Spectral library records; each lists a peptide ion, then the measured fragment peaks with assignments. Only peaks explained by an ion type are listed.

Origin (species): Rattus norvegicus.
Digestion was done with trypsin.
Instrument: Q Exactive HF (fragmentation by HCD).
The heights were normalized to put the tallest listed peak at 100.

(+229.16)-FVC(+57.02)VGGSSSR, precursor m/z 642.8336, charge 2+
    1023.509 6 b8
    936.479 10 b7
    908.427 28 y9
    849.447 12 b6
    809.358 27 y8
    792.433 7 b5
    735.409 11 b4
    707.412 3 a4
    649.327 6 y7
    636.340 20 b3
    633.828 26 precursor-18^2+
    608.345 3 a3
    550.259 13 y6
    533.232 3 y6-17
    493.241 3 y5
    476.307 18 b2
    448.315 4 a2
    419.189 3 y4-17
    377.238 34 b1
    349.245 12 a1
    332.158 6 y3-17
    262.152 4 y2
    245.125 9 y2-17
    230.171 100 tag ion
    175.119 38 y1
    158.093 12 y1-17
    157.109 3 y1-18
    120.081 7 Imm-F
    112.088 7 Imm-R-17
Estimated probability: 99%

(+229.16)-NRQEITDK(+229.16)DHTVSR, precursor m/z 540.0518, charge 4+
    756.417 21 y11-18^2+
    740.403 11 b4-17
    700.891 14 y10^2+
    661.698 14 b13^3+
    644.351 23 y9^2+
    599.327 52 y5
    543.799 31 b7^2+
    536.312 28 y7^2+
    535.803 28 precursor-17^4+
    535.546 18 precursor-18^4+
    520.287 51 b9^3+
    462.273 11 y4
    379.214 26 b4^2+
    262.153 36 y2
    250.662 16 b2^2+
    230.170 55 tag ion
    175.119 100 y1
    158.094 16 y1-17
    112.088 19 Imm-R-17
    110.072 51 Imm-H
    101.072 10 Imm-Q
Estimated probability: 99%